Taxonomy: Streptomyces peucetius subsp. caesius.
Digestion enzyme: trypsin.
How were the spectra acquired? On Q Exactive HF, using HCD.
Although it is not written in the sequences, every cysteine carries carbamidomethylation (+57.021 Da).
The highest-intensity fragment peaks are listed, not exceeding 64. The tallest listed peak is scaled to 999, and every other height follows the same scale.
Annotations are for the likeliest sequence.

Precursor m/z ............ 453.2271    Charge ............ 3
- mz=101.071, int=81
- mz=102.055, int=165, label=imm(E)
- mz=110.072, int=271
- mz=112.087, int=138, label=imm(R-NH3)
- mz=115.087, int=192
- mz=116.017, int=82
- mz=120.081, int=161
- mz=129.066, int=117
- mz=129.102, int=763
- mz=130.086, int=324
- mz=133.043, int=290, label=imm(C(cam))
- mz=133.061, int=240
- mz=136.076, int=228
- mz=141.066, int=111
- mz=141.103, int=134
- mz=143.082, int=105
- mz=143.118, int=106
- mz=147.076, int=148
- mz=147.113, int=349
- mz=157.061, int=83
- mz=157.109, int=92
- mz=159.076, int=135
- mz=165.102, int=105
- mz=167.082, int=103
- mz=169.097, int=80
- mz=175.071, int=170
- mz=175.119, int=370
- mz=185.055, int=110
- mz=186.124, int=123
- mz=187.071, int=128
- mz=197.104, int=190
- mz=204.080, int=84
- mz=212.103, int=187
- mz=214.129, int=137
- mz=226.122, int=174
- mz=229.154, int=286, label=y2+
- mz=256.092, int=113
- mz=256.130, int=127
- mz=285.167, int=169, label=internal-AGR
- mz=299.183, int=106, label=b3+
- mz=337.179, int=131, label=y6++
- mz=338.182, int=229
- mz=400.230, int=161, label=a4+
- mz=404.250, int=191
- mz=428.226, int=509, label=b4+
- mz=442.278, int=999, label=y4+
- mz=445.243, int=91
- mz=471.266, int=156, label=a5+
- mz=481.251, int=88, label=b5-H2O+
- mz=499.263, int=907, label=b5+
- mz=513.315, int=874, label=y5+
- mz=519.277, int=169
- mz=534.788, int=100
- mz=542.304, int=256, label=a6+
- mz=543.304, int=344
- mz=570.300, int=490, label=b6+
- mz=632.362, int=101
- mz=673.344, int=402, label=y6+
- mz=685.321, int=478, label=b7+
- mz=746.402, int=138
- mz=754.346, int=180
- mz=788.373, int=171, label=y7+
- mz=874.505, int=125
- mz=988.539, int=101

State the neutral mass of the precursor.
By the relation M = (m/z − 1.00728) × 3, M is 1356.659 Da.

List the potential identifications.
RAAEAADCAGRPL
ID confidence: 99%